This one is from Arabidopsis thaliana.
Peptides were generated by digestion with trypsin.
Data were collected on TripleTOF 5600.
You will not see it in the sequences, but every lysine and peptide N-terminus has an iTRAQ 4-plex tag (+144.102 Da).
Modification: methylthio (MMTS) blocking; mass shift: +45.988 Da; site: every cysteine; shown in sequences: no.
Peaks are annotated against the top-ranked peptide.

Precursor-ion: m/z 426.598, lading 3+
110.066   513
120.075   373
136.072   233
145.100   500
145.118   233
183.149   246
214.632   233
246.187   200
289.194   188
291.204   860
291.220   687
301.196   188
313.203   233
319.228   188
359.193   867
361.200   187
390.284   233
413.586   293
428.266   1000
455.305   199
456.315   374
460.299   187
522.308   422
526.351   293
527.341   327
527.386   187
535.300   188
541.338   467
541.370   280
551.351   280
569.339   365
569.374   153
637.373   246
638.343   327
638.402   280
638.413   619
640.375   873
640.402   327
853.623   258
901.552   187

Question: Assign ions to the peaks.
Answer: 291.220 y1; 428.266 y2; 638.413 y4; 460.299 y7^2; 569.339 b4; 640.375 b5

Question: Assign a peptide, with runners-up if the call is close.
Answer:
1. VDPLAPLHK (high)

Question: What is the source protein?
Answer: Alcohol dehydrogenase-like 6 (At5g24760, Q8LEB2), residues 165 to 173 (other genes whose proteins hold it: 3).

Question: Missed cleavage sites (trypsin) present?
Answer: No site was missed.